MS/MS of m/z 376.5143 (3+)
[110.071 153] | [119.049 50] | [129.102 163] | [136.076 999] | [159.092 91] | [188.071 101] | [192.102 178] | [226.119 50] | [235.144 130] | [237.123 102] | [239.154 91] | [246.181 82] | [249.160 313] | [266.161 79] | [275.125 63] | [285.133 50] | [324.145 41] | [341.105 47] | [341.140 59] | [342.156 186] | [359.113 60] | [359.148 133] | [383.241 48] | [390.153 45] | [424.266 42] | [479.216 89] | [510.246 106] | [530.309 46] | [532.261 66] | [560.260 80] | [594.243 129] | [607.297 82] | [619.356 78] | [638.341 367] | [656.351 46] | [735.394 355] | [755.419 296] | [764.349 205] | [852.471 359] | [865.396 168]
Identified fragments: 342.156 [y2]; 479.216 [y3]; 594.243 [y4]; 764.349 [y6]; 865.396 [y7]; 324.145 [y2-H2O]; 235.144 [a2]; 390.153 [DHH internal]; 110.071 [Imm-H]; 136.076 [Imm-Y]; 159.092 [Imm-W]
Top hit: VYTGIDHHW
Certainty: almost certain
Modified residues: none | Monoisotopic mass: 1126.5196 Da | Mass error: +1.3 ppm | Explained intensity: 38% | Cleavages seen: 5 of 8 | Source protein: DDB1- and CUL4-associated factor 13 (DCAF13, Q9NV06) | Position in protein: 158-166 | Protein's organism: Homo sapiens | Neutral mass: 1126.521 Da | Order taken from the database: V1-Y2, G4-I5, H8-W9

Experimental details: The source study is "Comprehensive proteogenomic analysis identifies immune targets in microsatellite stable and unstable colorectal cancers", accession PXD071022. The origin of the sample is Homo sapiens. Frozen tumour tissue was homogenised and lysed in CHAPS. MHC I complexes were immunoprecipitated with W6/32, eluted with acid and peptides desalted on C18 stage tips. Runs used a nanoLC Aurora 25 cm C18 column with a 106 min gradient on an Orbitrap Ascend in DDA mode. Recorded for this sample: material: primary tumor tissue (colon); clinical group: mucinous adenocarcinoma; extract: HLA class I peptides (W6/32 immunoprecipitation). The workflow contained no protease digestion step. The instrument used was Orbitrap Ascend.